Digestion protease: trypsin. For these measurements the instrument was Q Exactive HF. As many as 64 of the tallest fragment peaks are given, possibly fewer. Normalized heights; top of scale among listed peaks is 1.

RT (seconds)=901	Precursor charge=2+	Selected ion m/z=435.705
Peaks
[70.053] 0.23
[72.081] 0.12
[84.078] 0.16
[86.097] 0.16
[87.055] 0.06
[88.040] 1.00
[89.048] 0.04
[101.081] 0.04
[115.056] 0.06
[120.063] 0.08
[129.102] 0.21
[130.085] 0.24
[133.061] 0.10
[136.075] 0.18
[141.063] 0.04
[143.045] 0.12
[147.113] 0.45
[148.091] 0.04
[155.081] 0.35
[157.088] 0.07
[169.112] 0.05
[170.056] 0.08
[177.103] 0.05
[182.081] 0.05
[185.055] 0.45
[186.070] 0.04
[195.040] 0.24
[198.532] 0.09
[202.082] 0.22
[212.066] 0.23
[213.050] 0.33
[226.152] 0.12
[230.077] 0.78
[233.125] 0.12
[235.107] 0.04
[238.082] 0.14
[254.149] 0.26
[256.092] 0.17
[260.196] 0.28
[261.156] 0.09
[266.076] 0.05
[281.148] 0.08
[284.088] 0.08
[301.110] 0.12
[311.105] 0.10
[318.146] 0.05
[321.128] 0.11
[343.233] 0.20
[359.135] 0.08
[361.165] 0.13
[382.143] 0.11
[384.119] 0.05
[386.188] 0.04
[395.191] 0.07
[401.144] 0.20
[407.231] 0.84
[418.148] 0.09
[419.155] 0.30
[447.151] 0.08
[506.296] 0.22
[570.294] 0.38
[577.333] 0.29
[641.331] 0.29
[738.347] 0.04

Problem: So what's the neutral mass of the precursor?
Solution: 869.395 Da, from (m/z − 1.00728) × 2.

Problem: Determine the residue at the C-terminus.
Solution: Lysine, written K.

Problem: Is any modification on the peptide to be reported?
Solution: Yes. Modification list: oxidation on M5.

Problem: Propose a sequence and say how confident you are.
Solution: DNAYM(ox)IK
Confidence: 99%

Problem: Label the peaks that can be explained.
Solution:
- 147.113: y1
- 260.196: y2
- 407.231: y3
- 570.294: y4
- 641.331: y5
- 230.077: b2
- 301.110: b3
- 129.102: y1-H2O
- 130.085: y1-NH3
- 343.233: y3-CH4SO
- 506.296: y4-CH4SO
- 577.333: y5-CH4SO
- 738.347: y6-NH3
- 212.066: b2-H2O
- 213.050: b2-NH3
- 284.088: b3-NH3
- 447.151: b4-NH3
- 88.040: a1
- 202.082: a2
- 235.107: int(AY)
- 311.105: int(YM(ox))
- 382.143: int(AYM(ox))
- 86.097: imm(L/I)
- 87.055: imm(N)
- 136.075: imm(Y)

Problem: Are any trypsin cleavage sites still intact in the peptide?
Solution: Missed cleavages: none.

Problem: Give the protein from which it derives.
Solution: Keratin, type II cytoskeletal 2 epidermal (KRT2, P35908, Homo sapiens), residues 290 to 296.

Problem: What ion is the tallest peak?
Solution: Identity of m/z 88.040: a1 - the first residue (D), charge 1+, minus CO.